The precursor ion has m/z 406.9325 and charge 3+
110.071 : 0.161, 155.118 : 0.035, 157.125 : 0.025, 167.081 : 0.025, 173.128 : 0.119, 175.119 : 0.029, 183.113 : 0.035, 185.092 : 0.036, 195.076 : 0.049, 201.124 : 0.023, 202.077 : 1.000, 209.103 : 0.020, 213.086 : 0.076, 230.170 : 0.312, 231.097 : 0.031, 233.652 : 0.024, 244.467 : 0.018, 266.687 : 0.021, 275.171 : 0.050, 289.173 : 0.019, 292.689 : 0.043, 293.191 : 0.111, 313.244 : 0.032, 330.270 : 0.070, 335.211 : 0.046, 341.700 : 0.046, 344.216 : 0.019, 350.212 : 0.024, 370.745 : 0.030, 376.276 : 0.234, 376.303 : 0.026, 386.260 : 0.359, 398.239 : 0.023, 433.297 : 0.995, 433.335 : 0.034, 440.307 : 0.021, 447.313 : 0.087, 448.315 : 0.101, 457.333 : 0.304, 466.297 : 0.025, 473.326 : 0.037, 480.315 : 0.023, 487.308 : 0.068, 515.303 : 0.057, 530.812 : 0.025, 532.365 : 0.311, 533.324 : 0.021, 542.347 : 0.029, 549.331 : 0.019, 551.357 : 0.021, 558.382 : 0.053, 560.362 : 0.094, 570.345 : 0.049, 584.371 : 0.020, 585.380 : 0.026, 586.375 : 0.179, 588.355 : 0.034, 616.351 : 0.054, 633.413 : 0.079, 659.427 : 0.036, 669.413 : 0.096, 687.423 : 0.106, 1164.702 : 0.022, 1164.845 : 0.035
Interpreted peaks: internal TV-CO (173.13), internal TV-H2O (183.11), internal TV (201.12), internal ET-H2O (213.09), whole tag (230.17), internal ET (231.10), y3++ (266.69), b4-H2O++ (335.21), b4++ (344.22), y1+ (376.28), y2+ (433.30), b2-NH3+ (440.31), b2+ (457.33), internal K[+229.1629]E (487.31), y3+ (532.37), y6-H2O++ (551.36), a3+ (558.38), y6++ (560.36), internal K[+229.1629]ET-H2O (570.35), b3+ (586.38), internal K[+229.1629]ET (588.36), y4+ (633.41), a4+ (659.43), b4-H2O+ (669.41), b4+ (687.42)
Sequence: VK[+229.1629]ETVGK[+229.1629]
Reliability: 0.99
Modified residues: a TMT 6/10/11-plex tag on K2 and a TMT 6/10/11-plex tag on K7
Elemental formula: C49[13C]8H101N11[15N]2O15
Matched intensity: 54%
Bonds covered: 6 of 6
Precursor neutral mass: 1217.776 Da
Residues whose order the peaks leave open: none

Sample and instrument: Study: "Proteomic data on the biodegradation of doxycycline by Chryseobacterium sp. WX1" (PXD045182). Organism(s): Chryseobacterium sp. P567. The sample: strain: WX1; material: cells; time: 24 h; medium: doxycycline degradation medium. Peptides were generated by digestion with trypsin. How were the spectra acquired? On Orbitrap Exploris 480, using HCD.